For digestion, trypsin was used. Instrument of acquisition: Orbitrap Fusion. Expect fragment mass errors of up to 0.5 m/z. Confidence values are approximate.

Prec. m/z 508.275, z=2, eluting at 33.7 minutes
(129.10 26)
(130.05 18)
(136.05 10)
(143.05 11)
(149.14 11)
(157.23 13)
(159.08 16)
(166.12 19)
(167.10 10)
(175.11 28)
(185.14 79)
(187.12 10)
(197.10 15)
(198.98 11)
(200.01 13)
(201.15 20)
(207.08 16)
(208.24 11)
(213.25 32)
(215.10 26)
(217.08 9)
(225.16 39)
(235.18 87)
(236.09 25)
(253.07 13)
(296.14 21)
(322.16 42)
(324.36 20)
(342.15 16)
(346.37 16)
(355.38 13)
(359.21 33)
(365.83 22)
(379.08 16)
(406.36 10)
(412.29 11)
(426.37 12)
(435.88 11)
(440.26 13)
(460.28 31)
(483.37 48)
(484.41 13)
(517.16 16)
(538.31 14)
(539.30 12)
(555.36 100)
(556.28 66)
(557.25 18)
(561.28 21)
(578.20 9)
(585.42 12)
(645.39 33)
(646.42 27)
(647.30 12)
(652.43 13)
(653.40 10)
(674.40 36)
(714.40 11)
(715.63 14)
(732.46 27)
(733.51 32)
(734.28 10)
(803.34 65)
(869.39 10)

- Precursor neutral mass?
  1014.535 Da [(m/z − 1.00728) × 2].

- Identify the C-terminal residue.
  R (arginine).

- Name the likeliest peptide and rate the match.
  1) LVELSDSPR | secure, 99%

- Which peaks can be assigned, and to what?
  175.11,y(1)
185.14,a(2)
213.25,b(2)
342.15,b(3) or y(3)-NH3
359.21,y(3)
561.28,y(5)
674.40,y(6)
803.34,y(7)

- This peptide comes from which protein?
  Transcriptional regulator, GntR family (MSMEI_2429, I7G059), residues 140 to 148.

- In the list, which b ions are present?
  b2.